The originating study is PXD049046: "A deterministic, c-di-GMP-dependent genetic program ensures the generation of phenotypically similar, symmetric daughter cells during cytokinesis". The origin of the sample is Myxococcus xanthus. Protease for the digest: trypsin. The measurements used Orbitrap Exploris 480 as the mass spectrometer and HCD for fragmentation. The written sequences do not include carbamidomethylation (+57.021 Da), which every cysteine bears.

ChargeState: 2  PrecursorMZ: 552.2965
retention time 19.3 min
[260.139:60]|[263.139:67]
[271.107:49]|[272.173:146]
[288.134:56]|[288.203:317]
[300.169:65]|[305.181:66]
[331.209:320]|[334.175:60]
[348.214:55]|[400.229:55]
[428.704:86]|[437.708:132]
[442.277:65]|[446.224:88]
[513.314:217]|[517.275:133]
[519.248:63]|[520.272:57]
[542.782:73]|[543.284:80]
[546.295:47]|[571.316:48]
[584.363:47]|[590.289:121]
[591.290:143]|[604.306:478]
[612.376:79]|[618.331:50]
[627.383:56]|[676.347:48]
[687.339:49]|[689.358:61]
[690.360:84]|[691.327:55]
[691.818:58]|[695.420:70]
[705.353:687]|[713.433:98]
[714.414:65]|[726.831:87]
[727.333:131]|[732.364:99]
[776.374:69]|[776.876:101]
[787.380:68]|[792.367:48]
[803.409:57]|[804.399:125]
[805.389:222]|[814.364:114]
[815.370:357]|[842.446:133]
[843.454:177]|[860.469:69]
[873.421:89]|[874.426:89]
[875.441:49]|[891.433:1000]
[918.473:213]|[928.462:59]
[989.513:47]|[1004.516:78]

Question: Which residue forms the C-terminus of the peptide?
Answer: Arginine, symbol R.

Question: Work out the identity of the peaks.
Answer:
y3: 331.209
y5: 517.275
y6: 604.306
y7: 705.353
y8: 891.433
y8(2+): 446.224
y9: 1004.516
y7-H2O: 687.339
y8-H2O: 873.421
y8-NH3(2+): 437.708
y8-H2O 13C: 874.426

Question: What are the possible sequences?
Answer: VLWTSADGVR
How sure: 99%

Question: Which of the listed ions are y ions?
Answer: y3, y5, y6, y7, y8 and y9.